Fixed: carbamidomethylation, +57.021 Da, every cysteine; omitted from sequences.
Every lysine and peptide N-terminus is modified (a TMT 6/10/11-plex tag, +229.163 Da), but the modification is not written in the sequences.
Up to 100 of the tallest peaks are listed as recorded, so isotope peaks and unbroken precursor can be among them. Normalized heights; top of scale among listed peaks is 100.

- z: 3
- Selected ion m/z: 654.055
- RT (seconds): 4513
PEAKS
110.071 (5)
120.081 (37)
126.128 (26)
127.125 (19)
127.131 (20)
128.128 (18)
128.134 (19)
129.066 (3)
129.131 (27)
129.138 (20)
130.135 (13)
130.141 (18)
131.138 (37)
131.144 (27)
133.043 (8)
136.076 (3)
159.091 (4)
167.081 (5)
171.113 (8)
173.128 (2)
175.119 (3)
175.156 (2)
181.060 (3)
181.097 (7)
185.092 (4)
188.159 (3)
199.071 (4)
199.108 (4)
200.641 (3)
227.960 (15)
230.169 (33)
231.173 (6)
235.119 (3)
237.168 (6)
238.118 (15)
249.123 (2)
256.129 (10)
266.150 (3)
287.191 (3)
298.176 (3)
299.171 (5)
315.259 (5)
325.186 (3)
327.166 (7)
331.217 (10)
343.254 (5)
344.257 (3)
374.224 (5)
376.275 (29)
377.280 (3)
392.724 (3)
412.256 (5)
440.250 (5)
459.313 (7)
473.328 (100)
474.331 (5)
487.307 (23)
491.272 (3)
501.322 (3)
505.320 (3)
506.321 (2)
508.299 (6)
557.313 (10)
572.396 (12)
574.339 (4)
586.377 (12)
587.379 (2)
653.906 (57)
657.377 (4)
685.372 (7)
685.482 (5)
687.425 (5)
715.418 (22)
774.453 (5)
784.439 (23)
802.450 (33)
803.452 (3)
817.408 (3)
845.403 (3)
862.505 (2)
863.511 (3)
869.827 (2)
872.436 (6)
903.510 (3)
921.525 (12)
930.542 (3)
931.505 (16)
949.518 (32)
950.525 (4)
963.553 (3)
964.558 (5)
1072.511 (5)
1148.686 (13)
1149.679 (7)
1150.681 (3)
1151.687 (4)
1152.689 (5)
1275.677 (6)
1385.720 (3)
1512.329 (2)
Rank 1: SGIVESFPTGALVPK 99%
Theoretical neutral mass: 1959.1447 Da | Protein's organism: Drosophila melanogaster | Residues whose order the peaks leave open: S1-G2, P8-A11
Peak assignments: {"120.081": "F immonium", "126.128": "reporter ion", "127.125": "reporter ion", "127.131": "reporter ion", "128.128": "reporter ion", "128.134": "reporter ion", "129.066": "internal GA", "129.131": "reporter ion", "129.138": "reporter ion", "130.135": "reporter ion", "130.141": "reporter ion", "131.138": "reporter ion", "131.144": "reporter ion", "171.113": "internal GI", "181.097": "internal PT-H2O", "199.108": "internal PT", "230.169": "cleaved tag", "231.173": "cleaved tag iso1", "237.168": "y2++", "238.118": "internal PTG-H2O", "256.129": "internal PTG", "327.166": "internal PTGA", "374.224": "b2", "376.275": "y1", "377.280": "y1 iso1", "440.250": "internal PTGAL", "459.313": "a3", "473.328": "y2", "474.331": "y2 iso1", "487.307": "b3", "572.396": "y3", "586.377": "b4", "587.379": "b4 iso1", "685.482": "y4", "687.425": "a5", "715.418": "b5", "774.453": "a6", "784.439": "b6-H2O", "802.450": "b6", "803.452": "b6 iso1", "921.525": "a7", "931.505": "b7-H2O", "949.518": "b7", "950.525": "b7 iso1", "1275.677": "b11"}

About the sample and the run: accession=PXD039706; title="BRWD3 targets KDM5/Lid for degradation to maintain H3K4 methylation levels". The biological material was derived from Drosophila melanogaster. Sample details: material: embryos; time: 18-24 h after egg laying; extract: anti-HA immunoprecipitation; mixed conditions: BRWD3-HA IP and Oregon-R control IP, 3 replicates each. Protein cleavage by trypsin. Which instrument and fragmentation? Orbitrap Fusion and HCD.